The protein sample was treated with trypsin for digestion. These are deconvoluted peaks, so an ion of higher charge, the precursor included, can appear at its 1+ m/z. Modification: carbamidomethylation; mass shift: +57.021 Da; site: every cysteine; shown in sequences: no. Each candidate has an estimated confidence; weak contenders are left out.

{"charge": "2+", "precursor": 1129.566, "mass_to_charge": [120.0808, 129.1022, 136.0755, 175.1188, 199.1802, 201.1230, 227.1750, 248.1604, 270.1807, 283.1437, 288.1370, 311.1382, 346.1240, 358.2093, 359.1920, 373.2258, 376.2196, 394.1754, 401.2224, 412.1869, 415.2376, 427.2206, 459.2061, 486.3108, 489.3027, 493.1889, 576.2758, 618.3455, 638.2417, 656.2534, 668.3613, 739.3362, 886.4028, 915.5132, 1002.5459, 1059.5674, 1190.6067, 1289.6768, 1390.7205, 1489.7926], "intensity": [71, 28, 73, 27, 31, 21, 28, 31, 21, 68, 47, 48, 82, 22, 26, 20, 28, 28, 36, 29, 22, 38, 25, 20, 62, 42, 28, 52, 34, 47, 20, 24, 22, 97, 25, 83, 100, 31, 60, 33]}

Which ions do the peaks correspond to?
| m/z | ion |
|---|---|
| 248.1604 | y(2) +TK |
| 376.2196 | y(3) +Q |
| 489.3027 | y(4) +L |
| 618.3455 | y(5) +E |
| 915.5132 | y(8) +PSI |
| 1002.5459 | y(9) +S |
| 1059.5674 | y(10) +G |
| 1190.6067 | y(11) +M |
| 1289.6768 | y(12) +V |
| 1390.7205 | y(13) +T |
| 1489.7926 | y(14) +V |
| 311.1382 | b(2) +YF |
| 412.1869 | b(3) +T |
| 656.2534 | b(5) +ED |
| 129.1022 | y(1)-H2O |
| 358.2093 | y(3)-H2O |
| 359.1920 | y(3)-NH3 |
| 394.1754 | b(3)-H2O |
| 638.2417 | b(5)-H2O |
| 283.1437 | a(2) |
| 201.1230 | internal VT |
| 288.1370 | internal VMG |
| 346.1240 | internal TED |
| 427.2206 | internal PSIE |
| 459.2061 | internal TEDI |
| 493.1889 | internal FTED |
| 668.3613 | internal PSIELQ |
| 120.0808 | imm(F) |
| 136.0755 | imm(Y) |

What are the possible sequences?
YFTEDIVTVMGSPSIELQTK
Confidence in the match: 99%

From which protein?
Uncharacterized protein C05D11.1-like (LOC118273517, A0A9R0EU95, Spodoptera frugiperda), residues 445 to 464; it is shared, with other genes numbering 1.

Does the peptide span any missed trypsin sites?
There are none.

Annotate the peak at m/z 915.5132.
m/z 915.5132 represents y(8), namely the last 8 residues (PSIELQTK), charge 1+.